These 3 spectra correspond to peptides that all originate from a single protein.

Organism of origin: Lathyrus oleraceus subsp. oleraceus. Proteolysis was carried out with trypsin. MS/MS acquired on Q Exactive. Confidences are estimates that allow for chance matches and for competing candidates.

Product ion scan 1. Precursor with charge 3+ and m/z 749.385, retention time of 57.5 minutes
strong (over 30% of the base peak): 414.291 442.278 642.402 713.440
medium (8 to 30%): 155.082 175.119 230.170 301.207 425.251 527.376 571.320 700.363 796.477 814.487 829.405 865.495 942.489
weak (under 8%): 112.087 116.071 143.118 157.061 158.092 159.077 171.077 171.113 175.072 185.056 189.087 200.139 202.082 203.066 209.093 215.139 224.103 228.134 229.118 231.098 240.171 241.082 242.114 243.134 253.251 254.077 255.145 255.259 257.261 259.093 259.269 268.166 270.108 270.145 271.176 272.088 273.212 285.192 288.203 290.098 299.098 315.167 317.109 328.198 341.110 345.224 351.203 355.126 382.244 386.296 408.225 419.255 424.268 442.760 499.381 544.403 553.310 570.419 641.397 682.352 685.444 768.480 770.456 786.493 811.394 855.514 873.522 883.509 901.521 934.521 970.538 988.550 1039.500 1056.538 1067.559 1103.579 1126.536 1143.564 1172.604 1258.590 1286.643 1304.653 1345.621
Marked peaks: 175.119 is y1+ +R, 288.203 is y2+ +I, 345.224 is y3+ +G, 442.278 is y4+ +P, 571.320 is y5+ +E, 700.363 is y6+ +E, 829.405 is y7+ +E, 942.489 is y8+ +L, 1056.538 is y9+ +N, 1143.564 is y10+ +S, 1258.590 is y11+ +D, 1345.621 is y12+ +S, 301.207 is b1+ +(tmt)-A, 414.291 is b2+ +L, 527.376 is b3+ +I, 642.402 is b4+ +D, 713.440 is b5+ +A, 814.487 is b6+ +T, 901.521 is b7+ +S, 988.550 is b8+ +S, 1103.579 is b9+ +D, 1304.653 is b11+ +SN, 158.092 is y1-NH3+, 271.176 is y2-NH3+, 328.198 is y3-NH3+, 424.268 is y4-H2O+, 425.251 is y4-NH3+, 553.310 is y5-H2O+, 682.352 is y6-H2O+, 811.394 is y7-H2O+, 1039.500 is y9-NH3+, 1126.536 is y10-NH3+, 796.477 is b6-H2O+, 883.509 is b7-H2O+, 970.538 is b8-H2O+, 1172.604 is b10-H2O+, 1286.643 is b11-H2O+, 273.212 is a1+, 386.296 is a2+, 499.381 is a3+, 685.444 is a5+, 786.493 is a6+, 873.522 is a7+, 143.118 is internal GI-CO, 155.082 is internal PG, 157.061 is internal SS-H2O, 171.077 is internal TS-H2O, 171.113 is internal GI, 175.072 is internal SS, 185.056 is internal SD-H2O, 189.087 is internal TS, 200.139 is internal NL-CO, 202.082 is internal SN, 203.066 is internal SD, 215.139 is internal LE-CO, 228.134 is internal NL, 229.118 is internal ID, 231.098 is internal EE-CO, 241.082 is internal EE-H2O, 243.134 is internal LE, 259.093 is internal EE, 268.166 is internal PGI, 272.088 is internal SSD-H2O, 290.098 is internal SSD, 299.098 is internal DSN-H2O, 315.167 is internal SNL, 317.109 is internal DSN, 112.087 is R-NH3 immonium, 230.170 is whole tag
Putative peptide: (tmt)-ALIDATSSDSNLEEEPGIR
Certainty: 0.99

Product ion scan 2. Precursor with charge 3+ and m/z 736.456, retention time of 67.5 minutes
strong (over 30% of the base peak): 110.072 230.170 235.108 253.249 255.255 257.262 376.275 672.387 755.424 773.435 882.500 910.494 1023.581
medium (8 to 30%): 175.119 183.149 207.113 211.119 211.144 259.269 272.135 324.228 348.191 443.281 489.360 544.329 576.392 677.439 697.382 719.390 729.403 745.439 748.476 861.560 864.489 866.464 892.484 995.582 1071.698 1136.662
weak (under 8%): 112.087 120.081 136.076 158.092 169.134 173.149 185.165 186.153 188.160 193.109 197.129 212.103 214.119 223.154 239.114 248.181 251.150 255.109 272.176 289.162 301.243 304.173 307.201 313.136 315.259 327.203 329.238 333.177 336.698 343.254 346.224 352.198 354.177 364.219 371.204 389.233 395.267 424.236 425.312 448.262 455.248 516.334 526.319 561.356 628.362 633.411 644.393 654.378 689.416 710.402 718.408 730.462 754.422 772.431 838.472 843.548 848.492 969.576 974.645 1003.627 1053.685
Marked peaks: 376.275 is y1+ +K(tmt), 489.360 is y2+ +L, 576.392 is y3+ +S, 677.439 is y4+ +T, 748.476 is y5+ +A, 861.560 is y6+ +L, 974.645 is y7+ +I, 1071.698 is y8+ +P, 329.238 is b1+ +(tmt)-V, 443.281 is b2+ +N, 544.329 is b3+ +T, 672.387 is b4+ +Q, 773.435 is b5+ +T, 910.494 is b6+ +H, 1023.581 is b7+ +L, 1136.662 is b8+ +L, 843.548 is y6-H2O+, 1053.685 is y8-H2O+, 526.319 is b3-H2O+, 654.378 is b4-H2O+, 755.424 is b5-H2O+, 892.484 is b6-H2O+, 301.243 is a1+, 516.334 is a3+, 644.393 is a4+, 745.439 is a5+, 882.500 is a6+, 995.582 is a7+, 183.149 is internal LP-CO, 211.119 is internal TH-CO, 211.144 is internal LP, 223.154 is internal HL-CO, 239.114 is internal TH, 251.150 is internal HL, 324.228 is internal LLP, 352.198 is internal THL, 395.267 is internal PILA, 110.072 is H immonium, 230.170 is whole tag
Putative peptide: (tmt)-VNTQTHLLPILATSLK(tmt)
Certainty: 0.99

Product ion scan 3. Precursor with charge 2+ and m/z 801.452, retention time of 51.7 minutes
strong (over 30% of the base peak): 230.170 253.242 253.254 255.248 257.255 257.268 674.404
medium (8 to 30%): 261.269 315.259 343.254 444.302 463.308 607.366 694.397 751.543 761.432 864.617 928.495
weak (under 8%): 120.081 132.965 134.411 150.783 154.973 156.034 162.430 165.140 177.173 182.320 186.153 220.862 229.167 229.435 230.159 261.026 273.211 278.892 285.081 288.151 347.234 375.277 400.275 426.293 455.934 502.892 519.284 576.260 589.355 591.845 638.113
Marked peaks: 463.308 is y2+ +SK(tmt), 674.404 is y4+ +PN, 761.432 is y5+ +S, 343.254 is b1+ +(tmt)-I, 444.302 is b2+ +T, 607.366 is b3+ +Y, 694.397 is b4+ +S, 928.495 is b6+ +FS, 426.293 is b2-H2O+, 589.355 is b3-H2O+, 315.259 is a1+, 120.081 is F immonium, 230.170 is whole tag
Putative peptide: (tmt)-ITYSFSPNSK(tmt)
Certainty: 0.99

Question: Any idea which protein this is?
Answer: Aspartyl aminopeptidase (KIW84_054054, A0A9D4WUR9, Pisum sativum).

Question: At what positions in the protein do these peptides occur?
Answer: VNTQTHLLPILATSLK (176-191), ALIDATSSDSNLEEEPGIR (285-303), ITYSFSPNSK (333-342).

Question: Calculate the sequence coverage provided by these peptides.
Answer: They cover 9% of the protein, 45 of its 487 residues.